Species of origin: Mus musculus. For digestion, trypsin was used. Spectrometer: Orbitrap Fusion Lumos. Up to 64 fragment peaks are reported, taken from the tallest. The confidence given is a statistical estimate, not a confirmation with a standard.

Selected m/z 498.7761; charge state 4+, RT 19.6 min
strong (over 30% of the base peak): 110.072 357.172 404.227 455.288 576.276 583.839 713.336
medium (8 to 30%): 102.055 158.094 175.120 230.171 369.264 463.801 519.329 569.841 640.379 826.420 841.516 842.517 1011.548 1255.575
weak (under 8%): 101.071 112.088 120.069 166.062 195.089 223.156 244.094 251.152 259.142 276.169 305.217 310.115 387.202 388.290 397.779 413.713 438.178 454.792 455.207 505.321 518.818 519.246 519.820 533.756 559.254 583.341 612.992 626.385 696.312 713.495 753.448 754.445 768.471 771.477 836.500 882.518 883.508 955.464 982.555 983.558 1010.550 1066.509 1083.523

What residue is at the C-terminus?
The residue is arginine (R).

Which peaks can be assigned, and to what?
  175.120 y1 +R
  276.169 y2 +T
  404.227 y3 +Q
  576.276 y5 +GD
  713.336 y6 +H
  357.172 y6++
  826.420 y7 +L
  413.713 y7++
  955.464 y8 +E
  1083.523 y9 +Q
  1255.575 y11 +GD
  369.264 b1++ +(tmtpro)-K(tmtpro)
  455.288 b3++ +GD
  583.839 b5++ +QE
  640.379 b6++ +L
  158.094 y1-NH3
  259.142 y2-NH3
  387.202 y3-NH3
  559.254 y5-NH3
  696.312 y6-NH3
  533.756 y9-NH3++
  195.089 internal HG
  223.156 internal LH-CO
  244.094 internal DQ
  251.152 internal LH
  310.115 internal HGD
  438.178 internal HGDQ
  101.071 immonium Q
  102.055 immonium E
  110.072 immonium H
  112.088 immonium R-NH3
  305.217 cleaved tag

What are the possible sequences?
(tmtpro)-K(tmtpro)GDQELHGDQTR [firm, 99%]

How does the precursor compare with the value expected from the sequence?
Calc. m/z 498.7743, error +3.6 ppm.